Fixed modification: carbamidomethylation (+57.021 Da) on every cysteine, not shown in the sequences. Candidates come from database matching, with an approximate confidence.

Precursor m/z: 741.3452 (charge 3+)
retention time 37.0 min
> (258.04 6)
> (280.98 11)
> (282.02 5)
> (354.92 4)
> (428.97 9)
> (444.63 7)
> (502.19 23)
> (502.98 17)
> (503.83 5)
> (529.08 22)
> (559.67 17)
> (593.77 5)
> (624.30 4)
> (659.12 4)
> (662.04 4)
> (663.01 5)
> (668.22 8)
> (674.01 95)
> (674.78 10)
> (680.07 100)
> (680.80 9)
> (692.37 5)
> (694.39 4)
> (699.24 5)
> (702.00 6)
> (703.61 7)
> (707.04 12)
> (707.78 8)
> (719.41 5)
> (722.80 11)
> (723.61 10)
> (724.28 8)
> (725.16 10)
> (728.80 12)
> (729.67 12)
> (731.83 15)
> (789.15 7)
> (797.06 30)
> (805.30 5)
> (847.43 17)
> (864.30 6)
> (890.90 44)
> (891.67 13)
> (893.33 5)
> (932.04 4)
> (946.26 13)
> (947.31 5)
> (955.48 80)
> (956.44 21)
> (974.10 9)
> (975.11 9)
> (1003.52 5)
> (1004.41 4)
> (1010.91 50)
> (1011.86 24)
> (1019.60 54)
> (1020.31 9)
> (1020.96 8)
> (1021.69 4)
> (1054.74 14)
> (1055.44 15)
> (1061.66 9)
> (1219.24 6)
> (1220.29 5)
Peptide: LAQESTMDTENDKQQLNEK
Estimated probability: 0.99
PTMs: none | Elemental formula: C89H148N26O38S | Error: -1.4 ppm | Backbone bonds with an ion: 10 of 18 | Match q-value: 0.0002 | Measured neutral mass: 2221.014 Da | Stretches of unproven order: T9-D12, K13-N17, E18-K19
Ions assigned: b5 529.08; b12(2+) 668.22; y11(2+) 674.01; y17(3+) 680.07; y12(2+) 731.83; y13(2+) 797.06; y14(2+) 847.43; y15(2+) 890.90; y16(2+) 955.48; b17(2+) 974.10; y17(2+) 1019.60; y18(2+) 1055.44

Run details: The digest was prepared with trypsin. Fragmentation was done with CID. The fragment scans are low resolution (about ±0.5 m/z).